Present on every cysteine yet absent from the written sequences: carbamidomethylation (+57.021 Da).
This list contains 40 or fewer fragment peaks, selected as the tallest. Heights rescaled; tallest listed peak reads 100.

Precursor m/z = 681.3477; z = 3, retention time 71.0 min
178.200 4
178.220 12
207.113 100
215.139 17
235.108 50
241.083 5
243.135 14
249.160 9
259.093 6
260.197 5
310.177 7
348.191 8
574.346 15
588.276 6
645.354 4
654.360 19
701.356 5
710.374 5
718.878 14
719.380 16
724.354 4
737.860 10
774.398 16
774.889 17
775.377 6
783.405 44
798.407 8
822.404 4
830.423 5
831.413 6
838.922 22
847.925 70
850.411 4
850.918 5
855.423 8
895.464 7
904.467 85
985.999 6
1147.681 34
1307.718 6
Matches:
1) AYLEEECPETLRKYLK [high]
Matched intensity: 85%
Bond coverage: 8 of 15
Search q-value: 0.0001
Observed mass: 2041.021 Da
Marked peaks: 260.197: y2 | 1147.681: y9 | 574.346: y9^2 | 1307.718: y10 | 654.360: y10^2 | 718.878: y11^2 | 783.405: y12^2 | 847.925: y13^2 | 904.467: y14^2 | 985.999: y15^2 | 235.108: b2 | 348.191: b3 | 645.354: y10-18^2 | 710.374: y11-17^2 | 774.398: y12-18^2 | 774.889: y12-17^2 | 838.922: y13-18^2 | 895.464: y14-18^2 | 207.113: a2 | 215.139: int(TL) | 241.083: int(EE-18) | 243.135: int(LE) | 259.093: int(EE) | 719.380: y11^2 13C

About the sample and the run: The sample was obtained from Macaca mulatta. Digestion was done with trypsin. Fragmentation by HCD; spectra measured on Orbitrap Fusion Lumos.